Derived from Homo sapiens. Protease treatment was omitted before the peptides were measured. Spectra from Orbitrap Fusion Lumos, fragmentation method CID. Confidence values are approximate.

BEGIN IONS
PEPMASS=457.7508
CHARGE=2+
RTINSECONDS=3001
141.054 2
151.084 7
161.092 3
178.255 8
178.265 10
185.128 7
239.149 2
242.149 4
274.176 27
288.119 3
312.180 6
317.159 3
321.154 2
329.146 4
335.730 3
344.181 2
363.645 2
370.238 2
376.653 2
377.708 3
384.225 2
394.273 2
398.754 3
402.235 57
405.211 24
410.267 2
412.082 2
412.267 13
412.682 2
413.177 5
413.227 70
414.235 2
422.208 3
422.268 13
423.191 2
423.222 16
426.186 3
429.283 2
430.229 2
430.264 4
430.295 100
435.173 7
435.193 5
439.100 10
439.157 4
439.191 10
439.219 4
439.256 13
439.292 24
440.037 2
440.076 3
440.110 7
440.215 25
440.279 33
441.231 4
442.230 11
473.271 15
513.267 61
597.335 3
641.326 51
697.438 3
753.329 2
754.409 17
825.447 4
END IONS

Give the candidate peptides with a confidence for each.
AEQLAQIAA (0.95)

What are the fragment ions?
513.267  b5
402.235  y4
641.326  b6
274.176  y3
754.409  b7
473.271  y5
442.230  b4
825.447  b8
329.146  b3
161.092  y2
384.225  y4-H2O
414.235  a4

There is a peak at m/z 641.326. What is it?
m/z 641.326 represents b6, namely the first 6 residues (AEQLAQ), charge 1+.

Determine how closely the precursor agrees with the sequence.
Against the calculated m/z of 457.7507, the error is +0.2 ppm.

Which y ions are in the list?
y2, y3, y4 and y5.